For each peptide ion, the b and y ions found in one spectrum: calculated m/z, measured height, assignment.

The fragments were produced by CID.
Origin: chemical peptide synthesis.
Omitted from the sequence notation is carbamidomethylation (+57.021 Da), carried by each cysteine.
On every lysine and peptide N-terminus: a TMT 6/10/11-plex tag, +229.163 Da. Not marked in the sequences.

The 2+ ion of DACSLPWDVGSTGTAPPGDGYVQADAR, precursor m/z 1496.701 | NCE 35
560.2787 ... 20 y5
576.2649 ... 80 b3
659.3471 ... 20 y6
663.2969 ... 220 b4
776.3810 ... 480 b5
822.4105 ... 10 y7
873.4338 ... 30 b6
879.4319 ... 989 y8
994.4589 ... 30 y9
1051.4803 ... 110 y10
1059.5131 ... 90 b7
1060.4875 ... 30 y21^2
1148.5331 ... 110 y11
1174.5400 ... 799 b8
1245.5858 ... 999 y12
1273.6084 ... 240 b9
1316.6229 ... 150 y13
1330.6299 ... 70 b10
1417.6620 ... 100 b11
1474.6921 ... 60 y15
1518.7096 ... 30 b12
1575.7311 ... 90 b13
1662.7719 ... 50 y17
1676.7788 ... 110 b14
1719.7932 ... 280 y18
1747.8159 ... 460 b15
1818.8617 ... 500 y19
1844.8687 ... 20 b16
1933.8887 ... 70 y20

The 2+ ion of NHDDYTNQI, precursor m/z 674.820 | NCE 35
260.1605 ... 30 y2
344.2131 ... 30 b1
356.1666 ... 20 b4^2
374.2034 ... 30 y3
437.6983 ... 40 b5^2
475.2511 ... 20 y4
481.2720 ... 30 b2
488.2221 ... 61 b6^2
545.2436 ... 161 b7^2
596.2990 ... 101 b3
609.2729 ... 999 b8^2
638.3144 ... 30 y5
711.3259 ... 121 b4
753.3414 ... 10 y6
874.3893 ... 172 b5
975.4370 ... 141 b6
1089.4799 ... 151 b7

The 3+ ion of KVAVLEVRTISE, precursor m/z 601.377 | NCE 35
235.0925 ... 50 y2
294.2177 ... 170 b1^2
343.7519 ... 290 b2^2
379.2704 ... 729 b3^2
428.8047 ... 579 b4^2
473.7638 ... 80 y8^2
485.3467 ... 559 b5^2
523.2980 ... 160 y9^2
549.8680 ... 999 b6^2
558.8166 ... 839 y10^2
587.4281 ... 350 b1
605.3253 ... 20 y5
608.3508 ... 20 y11^2
677.4528 ... 40 b8^2
686.4965 ... 50 b2
704.3937 ... 599 y6
727.9766 ... 60 b9^2
757.5336 ... 40 b3
784.5186 ... 110 b10^2
828.0346 ... 30 b11^2
833.4363 ... 170 y7
856.6021 ... 60 b4
946.5204 ... 240 y8
969.6861 ... 20 b5
1045.5887 ... 160 y9
1098.7288 ... 20 b6
1116.6259 ... 110 y10
1215.6943 ... 60 y11

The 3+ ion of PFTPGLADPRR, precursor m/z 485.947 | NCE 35
175.1190 ... 120 y1
214.6400 ... 999 y3^2
272.1535 ... 50 y4^2
307.6721 ... 10 y5^2
428.2728 ... 130 y3
441.2512 ... 60 y8^2
474.2914 ... 50 b2
543.2997 ... 30 y4
565.3093 ... 30 y10^2
575.3391 ... 120 b3
614.3369 ... 60 y5
641.3613 ... 50 b10^2
729.4133 ... 70 b5
842.4974 ... 20 b6
913.5345 ... 10 b7
1028.5614 ... 400 b8

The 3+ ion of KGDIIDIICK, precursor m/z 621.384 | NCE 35
268.6568 ... 20 y2^2
294.2177 ... 10 b1^2
322.7284 ... 10 b2^2
325.1989 ... 10 y3^2
376.2757 ... 140 y1
380.2419 ... 539 b3^2
436.7839 ... 140 b4^2
493.3260 ... 160 b5^2
536.3064 ... 370 y2
550.8394 ... 999 b6^2
552.3384 ... 30 y7^2
607.3815 ... 390 b7^2
638.3626 ... 10 y9^2
644.4496 ... 20 b2
649.3904 ... 220 y3
663.9235 ... 230 b8^2
743.9388 ... 50 b9^2
759.4765 ... 30 b3
762.4745 ... 280 y4
872.5605 ... 20 b4
877.5015 ... 120 y5
985.6447 ... 20 b5
990.5855 ... 40 y6
1100.6716 ... 30 b6
1103.6696 ... 120 y7
1213.7556 ... 10 b7
1326.8397 ... 10 b8

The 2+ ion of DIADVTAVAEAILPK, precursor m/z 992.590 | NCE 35
345.1971 ... 70 b1
376.2757 ... 170 y1
458.2812 ... 80 b2
473.3285 ... 999 y2
529.3184 ... 60 b3
586.4125 ... 350 y3
644.3453 ... 470 b4
699.4966 ... 140 y4
743.4137 ... 200 b5
763.9532 ... 10 y13^2
770.5338 ... 200 y5
820.4952 ... 10 y14^2
844.4614 ... 150 b6
899.5764 ... 150 y6
915.4985 ... 300 b7
970.6135 ... 460 y7
1014.5669 ... 400 b8
1069.6819 ... 140 y8
1085.6040 ... 210 b9
1140.7190 ... 90 y9
1214.6466 ... 250 b10
1241.7666 ... 170 y10
1285.6837 ... 340 b11
1340.8351 ... 200 y11
1398.7678 ... 519 b12
1455.8621 ... 50 y12
1511.8518 ... 599 b13
1526.8992 ... 50 y13
1608.9047 ... 20 b14
1639.9832 ... 50 y14

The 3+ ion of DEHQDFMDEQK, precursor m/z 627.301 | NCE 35
306.1530 ... 26 b3^2
345.1971 ... 131 b1
370.1823 ... 184 b4^2
376.2757 ... 526 y1
427.6957 ... 736 b5^2
474.2397 ... 79 b2
501.2299 ... 999 b6^2
504.3343 ... 421 y2
513.7600 ... 26 y6^2
566.7502 ... 368 b7^2
611.2986 ... 315 b3
633.3769 ... 210 y3
688.7850 ... 552 b9^2
703.8322 ... 53 y9^2
739.3572 ... 131 b4
748.4039 ... 657 y4
752.8142 ... 447 b10^2
768.3535 ... 53 y10^2
854.3842 ... 79 b5
879.4443 ... 237 y5
1001.4526 ... 53 b6
1026.5127 ... 105 y6
1141.5397 ... 79 y7

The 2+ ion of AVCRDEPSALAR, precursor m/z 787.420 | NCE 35
301.2073 ... 40 b1
359.2401 ... 20 y3
372.2060 ... 20 y7^2
400.2757 ... 60 b2
430.2773 ... 20 y4
480.7422 ... 40 b6^2
507.7700 ... 10 y9^2
517.3093 ... 20 y5
560.3064 ... 30 b3
572.7845 ... 10 b8^2
587.7853 ... 30 y10^2
608.3031 ... 80 b9^2
614.3621 ... 969 y6
637.3195 ... 20 y11^2
664.8452 ... 160 b10^2
700.3637 ... 360 b11^2
716.4075 ... 110 b4
743.4046 ... 839 y7
831.4344 ... 999 b5
858.4316 ... 150 y8
960.4771 ... 470 b6
1014.5327 ... 10 y9
1144.5618 ... 10 b8
1215.5990 ... 30 b9
1328.6830 ... 50 b10
1399.7201 ... 230 b11

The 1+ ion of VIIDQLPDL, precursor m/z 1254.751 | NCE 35
442.3227 ... 80 b2
555.4067 ... 90 b3
670.4337 ... 519 b4
798.4922 ... 649 b5
911.5764 ... 999 b6
1008.6291 ... 20 b7
1123.6560 ... 260 b8

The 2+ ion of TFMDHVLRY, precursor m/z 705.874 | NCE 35
331.2179 ... 40 b1
338.1823 ... 20 y2
431.2100 ... 110 b5^2
451.2664 ... 20 y3
478.2863 ... 30 b2
480.7442 ... 70 b6^2
537.2862 ... 40 b7^2
550.3348 ... 40 y4
609.3268 ... 50 b3
615.3367 ... 230 b8^2
687.3937 ... 999 y5
724.3537 ... 879 b4
802.4206 ... 20 y6
861.4127 ... 50 b5
933.4611 ... 30 y7
960.4811 ... 40 b6
1073.5651 ... 30 b7
1080.5295 ... 50 y8

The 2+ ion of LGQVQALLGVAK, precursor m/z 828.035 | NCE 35
343.2543 ... 180 b1
376.2757 ... 490 y1
400.2757 ... 140 b2
447.3128 ... 529 y2
514.8369 ... 100 y8^2
528.3343 ... 629 b3
546.3813 ... 160 y3
603.4027 ... 999 y4
627.4027 ... 430 b4
628.4004 ... 100 y10^2
716.4868 ... 699 y5
755.4613 ... 909 b5
829.5709 ... 10 y6
900.6080 ... 480 y7
939.5825 ... 869 b7
1028.6665 ... 509 y8
1052.6665 ... 719 b8
1109.6880 ... 360 b9
1127.7350 ... 310 y9
1208.7565 ... 420 b10
1255.7936 ... 80 y10
1279.7936 ... 240 b11
1312.8149 ... 330 y11

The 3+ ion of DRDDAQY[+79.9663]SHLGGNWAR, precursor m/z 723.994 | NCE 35
246.1561 ... 10 y2
251.1528 ... 30 b2^2
273.6428 ... 30 y4^2
308.6662 ... 170 b3^2
330.6642 ... 60 y6^2
345.1971 ... 120 b1
366.1797 ... 669 b4^2
387.2063 ... 30 y7^2
401.6983 ... 50 b5^2
432.2354 ... 40 y3
455.7357 ... 80 y8^2
465.7276 ... 210 b6^2
499.2518 ... 40 y9^2
501.2982 ... 40 b2
546.2783 ... 60 y4
587.2424 ... 160 b7^2
603.2997 ... 140 y5
616.3252 ... 250 b3
620.7666 ... 70 y10^2
630.7584 ... 110 b8^2
660.3212 ... 999 y6
684.7959 ... 40 y11^2
699.2878 ... 220 b9^2
731.3522 ... 190 b4
755.8299 ... 350 b10^2
773.4053 ... 539 y7
777.8279 ... 290 y13^2
784.3406 ... 100 b11^2
802.3893 ... 40 b5
812.8514 ... 40 b12^2
835.3414 ... 40 y14^2
869.8728 ... 40 b13^2
910.4642 ... 200 y8
913.3919 ... 240 y15^2
930.4478 ... 50 b6
962.9125 ... 100 b14^2
997.4962 ... 190 y9
998.4310 ... 290 b15^2
1173.4775 ... 20 b7
1240.5259 ... 60 y10
1260.5095 ... 30 b8
1439.6216 ... 150 y12
1554.6486 ... 30 y13

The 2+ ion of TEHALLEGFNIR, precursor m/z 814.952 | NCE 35
288.2030 ... 50 y2
331.2179 ... 150 b1
368.1928 ... 10 y6^2
402.2459 ... 40 y3
447.7660 ... 70 b6^2
460.2605 ... 460 b2
512.2872 ... 90 b7^2
516.7955 ... 20 y9^2
540.7980 ... 180 b8^2
549.3143 ... 60 y4
585.3250 ... 20 y10^2
597.3194 ... 410 b3
606.3358 ... 999 y5
614.3322 ... 80 b9^2
649.8462 ... 30 y11^2
668.3565 ... 490 b4
671.3536 ... 300 b10^2
727.8957 ... 130 b11^2
735.3784 ... 370 y6
781.4406 ... 440 b5
848.4625 ... 350 y7
894.5247 ... 380 b6
961.5466 ... 440 y8
1023.5672 ... 659 b7
1032.5836 ... 460 y9
1080.5887 ... 30 b8
1169.6426 ... 509 y10
1227.6571 ... 50 b9
1298.6852 ... 170 y11
1341.7001 ... 60 b10
1454.7841 ... 100 b11

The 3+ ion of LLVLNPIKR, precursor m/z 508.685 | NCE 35
175.1190 ... 143 y1
343.2543 ... 285 b1
371.7605 ... 357 y4^2
428.7820 ... 107 y5^2
456.3383 ... 321 b2
485.3240 ... 178 y6^2
532.3768 ... 36 y2
534.8582 ... 285 y7^2
555.4067 ... 714 b3
591.4002 ... 999 y8^2
668.4908 ... 464 b4
675.4679 ... 820 b8^2
742.5137 ... 178 y4
782.5338 ... 535 b5
856.5566 ... 107 y5
969.6407 ... 71 y6